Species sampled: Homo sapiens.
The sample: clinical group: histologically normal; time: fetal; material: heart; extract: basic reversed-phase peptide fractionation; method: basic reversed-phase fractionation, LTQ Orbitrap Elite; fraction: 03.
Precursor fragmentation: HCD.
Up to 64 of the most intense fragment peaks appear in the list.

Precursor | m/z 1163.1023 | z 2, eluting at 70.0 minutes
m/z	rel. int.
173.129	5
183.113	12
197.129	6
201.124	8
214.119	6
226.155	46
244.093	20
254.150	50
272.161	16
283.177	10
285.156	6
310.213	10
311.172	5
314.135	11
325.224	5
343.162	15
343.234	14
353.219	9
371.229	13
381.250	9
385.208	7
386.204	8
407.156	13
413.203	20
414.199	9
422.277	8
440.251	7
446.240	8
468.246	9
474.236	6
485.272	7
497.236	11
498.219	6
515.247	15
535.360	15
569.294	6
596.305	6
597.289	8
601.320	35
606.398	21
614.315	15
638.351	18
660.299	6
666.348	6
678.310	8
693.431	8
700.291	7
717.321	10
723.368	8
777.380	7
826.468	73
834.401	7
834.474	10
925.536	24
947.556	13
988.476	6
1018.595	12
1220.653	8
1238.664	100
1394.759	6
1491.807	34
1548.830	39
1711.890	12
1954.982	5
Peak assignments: a2 173.129 | b2-H2O 183.113 | internal VP 197.129 | b2 201.124 | internal VN 214.119 | internal PK 226.155 | internal NE 244.093 | b3-H2O 254.150 | b3 272.161 | internal AVN 285.156 | internal PVL 310.213 | internal GPGV 311.172 | internal PTD 314.135 | internal VPK 325.224 | internal VNE 343.162 | a4 343.234 | b4-H2O 353.219 | b4 371.229 | internal PVLA 381.250 | internal TAVN 386.204 | internal NEY 407.156 | internal VPTD 413.203 | internal AVNE 414.199 | internal VPKP 422.277 | internal DVPK 440.251 | b5-NH3 468.246 | b5 485.272 | internal PKPVL 535.360 | b6-H2O 596.305 | b6-NH3 597.289 | y6 601.320 | internal PKPVLA 606.398 | b6 614.315 | internal PTDVPK 638.351 | b7 777.380 | y8 826.468 | b8 834.401 | y9 925.536 | b10 988.476 | y12-H2O 1220.653 | y12 1238.664 | y14 1394.759 | y15 1491.807 | y16 1548.830 | y17 1711.890 | y19 1954.982
First choice: VTAVNEYGPGVPTDVPKPVLASD [confident, 99%]
Modifications: none
Formula: C104H165N25O35
Precursor mass error: +0.0 ppm
Protein match: Titin (TTN, Q8WZ42)
Position in protein: 19699-19721
Organism: Homo sapiens
Measured neutral mass: 2324.190 Da